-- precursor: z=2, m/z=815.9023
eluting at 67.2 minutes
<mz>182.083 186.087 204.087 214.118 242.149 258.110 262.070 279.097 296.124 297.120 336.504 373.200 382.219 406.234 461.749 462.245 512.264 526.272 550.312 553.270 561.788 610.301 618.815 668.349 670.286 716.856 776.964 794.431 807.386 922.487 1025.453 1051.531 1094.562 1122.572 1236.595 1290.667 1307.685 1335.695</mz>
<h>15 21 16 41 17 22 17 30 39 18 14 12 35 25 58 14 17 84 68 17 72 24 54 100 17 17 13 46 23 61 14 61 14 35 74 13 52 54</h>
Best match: AGPRPAPFQEANVNY
Reliability: 0.99
Other contenders: none
Modifications: none | Monoisotopic mass: 1629.7900 Da | Explained intensity: 79% | Bonds covered: 9 of 14 | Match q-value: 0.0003 | From protein: Eukaryotic translation initiation factor 3 subunit E (RvY_10203-1, A0A1D1VEF2) | Location: 436-450 | Protein's organism: Ramazzottius varieornatus | Precursor neutral mass: 1629.790 Da | Order taken from the database: A1-R4, P5-A6, P7-F8
Peaks accounted for: y1+ at 182.08; y2+ at 296.12; b4+ at 382.22; b6+ at 550.31; b8+ at 794.43; b9+ at 922.49; b9++ at 461.75; b10+ at 1051.53; b10++ at 526.27; b11+ at 1122.57; b11++ at 561.79; b12++ at 618.82; b13+ at 1335.70; b13++ at 668.35; y2-NH3+ at 279.10; b5-NH3+ at 462.25; b11-NH3++ at 553.27; b12-NH3++ at 610.30; b14-NH3++ at 716.86; a13+ at 1307.69; p-NH3++ at 807.39; internal AN at 186.09; internal NV at 214.12; internal QE at 258.11

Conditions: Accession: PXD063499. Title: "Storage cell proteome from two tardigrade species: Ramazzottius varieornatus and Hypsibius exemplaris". Species listed for the study: Ramazzottius varieornatus and Hypsibius exemplaris. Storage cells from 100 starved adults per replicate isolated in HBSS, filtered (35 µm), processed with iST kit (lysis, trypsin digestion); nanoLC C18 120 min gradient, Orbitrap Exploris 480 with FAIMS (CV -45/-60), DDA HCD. Conditions of this sample: material: storage cells; treatment: starved 48 h. Peptides were produced with trypsin as the protease. MS/MS on Orbitrap Exploris 480, fragmentation by HCD.